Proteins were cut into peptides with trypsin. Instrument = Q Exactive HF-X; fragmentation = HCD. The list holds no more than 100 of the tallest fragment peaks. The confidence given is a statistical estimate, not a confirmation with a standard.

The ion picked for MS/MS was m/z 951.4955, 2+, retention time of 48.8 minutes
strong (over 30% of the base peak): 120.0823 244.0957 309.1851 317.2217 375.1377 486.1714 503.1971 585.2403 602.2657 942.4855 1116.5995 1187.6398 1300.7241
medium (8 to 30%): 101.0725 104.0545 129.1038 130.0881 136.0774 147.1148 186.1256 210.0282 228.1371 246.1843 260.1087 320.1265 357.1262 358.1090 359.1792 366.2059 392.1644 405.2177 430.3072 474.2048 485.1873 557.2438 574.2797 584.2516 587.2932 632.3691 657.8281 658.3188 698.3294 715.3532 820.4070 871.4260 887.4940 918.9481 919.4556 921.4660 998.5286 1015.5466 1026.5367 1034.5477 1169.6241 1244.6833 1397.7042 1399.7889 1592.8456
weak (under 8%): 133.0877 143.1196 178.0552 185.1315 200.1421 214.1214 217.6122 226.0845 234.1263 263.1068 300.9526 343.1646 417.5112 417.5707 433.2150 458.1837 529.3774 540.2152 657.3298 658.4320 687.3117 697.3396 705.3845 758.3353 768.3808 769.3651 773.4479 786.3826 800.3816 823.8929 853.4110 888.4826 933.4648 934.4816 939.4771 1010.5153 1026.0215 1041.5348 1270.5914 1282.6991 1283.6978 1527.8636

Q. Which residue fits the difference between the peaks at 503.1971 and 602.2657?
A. The residue mass of valine (V) is 99.0684, which matches the gap of 99.0686.

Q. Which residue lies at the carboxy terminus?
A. Lysine, written K.

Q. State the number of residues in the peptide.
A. 17 residues long.

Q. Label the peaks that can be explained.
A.
| m/z | ion |
|---|---|
| 147.1148 | y1 |
| 246.1843 | y2 |
| 317.2217 | y3 |
| 430.3072 | y4 |
| 529.3774 | y5 |
| 773.4479 | y7 |
| 887.4940 | y8 |
| 1015.5466 | y9 |
| 1116.5995 | y10 |
| 1187.6398 | y11 |
| 1300.7241 | y12 |
| 1399.7889 | y13 |
| 1527.8636 | y14 |
| 244.0957 | b2 |
| 375.1377 | b3 |
| 503.1971 | b4 |
| 602.2657 | b5 |
| 715.3532 | b6 |
| 786.3826 | b7 |
| 129.1038 | y1-H2O |
| 130.0881 | y1-NH3 |
| 998.5286 | y9-NH3 |
| 1169.6241 | y11-H2O |
| 1283.6978 | y12-NH3 |
| 226.0845 | b2-H2O |
| 357.1262 | b3-H2O |
| 358.1090 | b3-NH3 |
| 485.1873 | b4-H2O |
| 486.1714 | b4-NH3 |
| 584.2516 | b5-H2O |
| 585.2403 | b5-NH3 |
| 697.3396 | b6-H2O |
| 698.3294 | b6-NH3 |
| 768.3808 | b7-H2O |
| 769.3651 | b7-NH3 |
| 101.0725 | a1 |
| 942.4855 | prec-H2O^2 |
| 185.1315 | internal LA |
| 200.1421 | internal QV-CO |
| 228.1371 | internal QV |
| 260.1087 | internal MQ |
| 359.1792 | internal MQV |
| 474.2048 | internal DMQV |
| 104.0545 | Imm-M |

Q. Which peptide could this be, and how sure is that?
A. QDMQVLATQNDEVIAVK (confident, 99%)